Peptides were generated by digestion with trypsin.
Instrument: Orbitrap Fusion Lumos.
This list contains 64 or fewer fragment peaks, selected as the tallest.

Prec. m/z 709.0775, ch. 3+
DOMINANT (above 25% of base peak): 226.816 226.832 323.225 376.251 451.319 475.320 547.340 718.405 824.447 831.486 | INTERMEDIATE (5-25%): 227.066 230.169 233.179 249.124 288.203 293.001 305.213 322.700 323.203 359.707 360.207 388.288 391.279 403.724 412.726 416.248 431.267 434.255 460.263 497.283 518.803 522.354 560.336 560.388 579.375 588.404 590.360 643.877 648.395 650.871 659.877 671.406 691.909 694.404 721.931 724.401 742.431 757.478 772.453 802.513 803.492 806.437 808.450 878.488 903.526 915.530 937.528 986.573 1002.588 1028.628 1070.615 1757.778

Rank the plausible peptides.
[+304.2071]-APSYTLVGLFTGYK[+304.2071] (prob. 99%)

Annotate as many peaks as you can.
305.213,whole tag
376.251,b1
451.319,y1
460.263,y5++
560.336,b3
671.406,y3
772.453,y4
806.437,b5-H2O
824.447,b5
937.528,b6

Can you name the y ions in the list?
y1, y3, y4 and y5.

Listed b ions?
b1, b3, b5 and b6.

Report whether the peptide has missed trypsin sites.
None.

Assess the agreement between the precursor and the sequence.
With a calculated m/z of 709.0778, the error comes to -0.4 ppm.